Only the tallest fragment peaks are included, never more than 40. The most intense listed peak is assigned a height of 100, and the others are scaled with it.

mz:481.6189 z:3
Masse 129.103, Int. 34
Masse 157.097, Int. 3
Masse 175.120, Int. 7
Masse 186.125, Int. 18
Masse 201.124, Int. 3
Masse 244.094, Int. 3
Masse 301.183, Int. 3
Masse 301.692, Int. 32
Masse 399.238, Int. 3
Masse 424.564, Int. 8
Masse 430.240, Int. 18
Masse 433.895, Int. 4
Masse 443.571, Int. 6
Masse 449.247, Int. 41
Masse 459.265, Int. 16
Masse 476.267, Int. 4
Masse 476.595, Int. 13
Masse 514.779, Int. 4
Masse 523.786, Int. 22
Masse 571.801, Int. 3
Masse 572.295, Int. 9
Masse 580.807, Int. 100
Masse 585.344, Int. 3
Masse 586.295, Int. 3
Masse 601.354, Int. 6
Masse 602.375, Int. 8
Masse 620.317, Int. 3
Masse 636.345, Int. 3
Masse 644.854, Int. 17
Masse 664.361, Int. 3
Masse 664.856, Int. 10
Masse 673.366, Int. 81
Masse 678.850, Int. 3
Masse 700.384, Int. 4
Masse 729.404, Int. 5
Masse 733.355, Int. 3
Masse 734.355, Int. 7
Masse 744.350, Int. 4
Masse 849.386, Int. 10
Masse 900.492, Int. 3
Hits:
* RPLPHLQAQQVR 0.90
Modified residues: none
Elemental formula: C63H107N23O16
Cleavages seen: 3 of 11
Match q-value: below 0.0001
Protein: Lipid II isoglutaminyl synthase (glutamine-hydrolyzing) subunit MurT (murT, A0A8S0VWB9)
Location: 253-264
Observed mass: 1441.835 Da
Peak annotations:
175.120  y1
729.404  y6
601.354  b5
301.183  b5++

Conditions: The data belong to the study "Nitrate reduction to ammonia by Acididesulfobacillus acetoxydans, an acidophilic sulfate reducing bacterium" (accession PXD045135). The biological material was derived from Acididesulfobacillus acetoxydans. Sample conditions: strain: DSM 29876; material: cells; medium: anoxic basal medium with glycerol and yeast extract; time: mid-exponential phase; treatment: nitrate as electron acceptor (20 mM nitrate). The protease used was trypsin. For these measurements the instrument was Orbitrap Exploris 480 and fragmentation was done by HCD.